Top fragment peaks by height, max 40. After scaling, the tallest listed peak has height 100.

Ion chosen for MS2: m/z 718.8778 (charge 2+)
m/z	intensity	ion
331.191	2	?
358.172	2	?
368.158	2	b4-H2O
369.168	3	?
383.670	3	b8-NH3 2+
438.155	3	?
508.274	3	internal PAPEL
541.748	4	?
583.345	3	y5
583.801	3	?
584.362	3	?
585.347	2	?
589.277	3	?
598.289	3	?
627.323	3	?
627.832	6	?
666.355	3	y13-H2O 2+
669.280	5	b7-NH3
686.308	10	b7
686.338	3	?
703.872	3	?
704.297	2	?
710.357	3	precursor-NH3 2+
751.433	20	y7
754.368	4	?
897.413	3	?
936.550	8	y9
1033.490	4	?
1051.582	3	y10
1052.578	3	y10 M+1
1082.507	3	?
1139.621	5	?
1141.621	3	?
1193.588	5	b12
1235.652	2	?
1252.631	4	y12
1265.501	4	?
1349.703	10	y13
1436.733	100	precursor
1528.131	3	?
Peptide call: SPNSDGKPAPELPK 0.90
Modified residues: none
Molecular formula: C62H101N17O22
Cleavages seen: 7 of 13
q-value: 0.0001
Residues the ladder does not order: N3-S4, G6-K7, P8-A9, P10-L12, P13-K14

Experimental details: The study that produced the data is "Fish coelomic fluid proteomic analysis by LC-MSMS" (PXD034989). Cleaved with trypsin. The instrument used was timsTOF Pro.